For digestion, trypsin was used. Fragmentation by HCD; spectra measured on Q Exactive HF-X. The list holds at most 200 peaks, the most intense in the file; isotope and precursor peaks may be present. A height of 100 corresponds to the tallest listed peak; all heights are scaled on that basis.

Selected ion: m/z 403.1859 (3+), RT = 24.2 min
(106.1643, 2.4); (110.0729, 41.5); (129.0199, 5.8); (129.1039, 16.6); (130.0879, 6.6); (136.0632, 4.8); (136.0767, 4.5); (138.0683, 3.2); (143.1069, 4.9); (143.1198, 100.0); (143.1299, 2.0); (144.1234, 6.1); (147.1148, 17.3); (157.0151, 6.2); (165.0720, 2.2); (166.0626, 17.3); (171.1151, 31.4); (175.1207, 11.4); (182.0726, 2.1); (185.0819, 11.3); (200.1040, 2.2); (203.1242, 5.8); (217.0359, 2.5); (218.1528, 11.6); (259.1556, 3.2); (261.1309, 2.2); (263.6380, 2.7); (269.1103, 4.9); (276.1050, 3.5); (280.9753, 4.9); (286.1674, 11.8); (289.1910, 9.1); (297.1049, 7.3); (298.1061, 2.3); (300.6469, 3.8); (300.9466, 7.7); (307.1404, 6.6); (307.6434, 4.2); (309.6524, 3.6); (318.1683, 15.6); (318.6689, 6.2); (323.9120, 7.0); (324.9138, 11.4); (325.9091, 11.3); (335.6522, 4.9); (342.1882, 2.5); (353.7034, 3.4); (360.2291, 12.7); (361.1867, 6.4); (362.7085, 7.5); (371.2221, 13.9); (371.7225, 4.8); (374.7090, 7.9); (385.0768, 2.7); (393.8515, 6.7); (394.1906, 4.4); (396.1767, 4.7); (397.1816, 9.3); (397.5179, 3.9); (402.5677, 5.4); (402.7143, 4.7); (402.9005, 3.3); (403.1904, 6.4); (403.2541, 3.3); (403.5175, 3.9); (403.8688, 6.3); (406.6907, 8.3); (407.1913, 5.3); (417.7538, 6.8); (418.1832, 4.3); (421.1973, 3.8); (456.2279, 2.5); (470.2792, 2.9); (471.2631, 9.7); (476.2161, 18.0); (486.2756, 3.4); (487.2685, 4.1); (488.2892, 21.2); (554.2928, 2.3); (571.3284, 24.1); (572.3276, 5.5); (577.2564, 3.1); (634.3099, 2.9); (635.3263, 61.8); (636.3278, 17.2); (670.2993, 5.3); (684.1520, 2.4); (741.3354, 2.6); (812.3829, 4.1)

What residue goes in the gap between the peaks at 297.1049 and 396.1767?
That is a gap of 99.0718, so it matches valine (V) (residue mass 99.0684).

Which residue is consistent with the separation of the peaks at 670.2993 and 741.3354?
The interval measures 71.0361 and matches alanine (A), residue mass 71.0371.

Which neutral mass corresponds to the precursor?
1206.536 Da; that is (m/z − 1.00728) times 3.

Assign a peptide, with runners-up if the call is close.
(fo)-HMVAAGHDADR (0.85)

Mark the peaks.
110.0729 → imm. H
138.0683 → a1
166.0626 → b1
175.1207 → y1
200.1040 → int AAG
269.1103 → a2
297.1049 → b2
298.1061 → b2 13C
307.1404 → y5++
307.6434 → y5++ 13C
335.6522 → y6++
361.1867 → y3
396.1767 → b3
397.1816 → precursor-H2O+++
397.5179 → precursor-H2O+++ 13C
406.6907 → y8++
407.1913 → y8++ 13C
456.2279 → y9++
476.2161 → y4
577.2564 → b6-H2O
670.2993 → y6
741.3354 → y7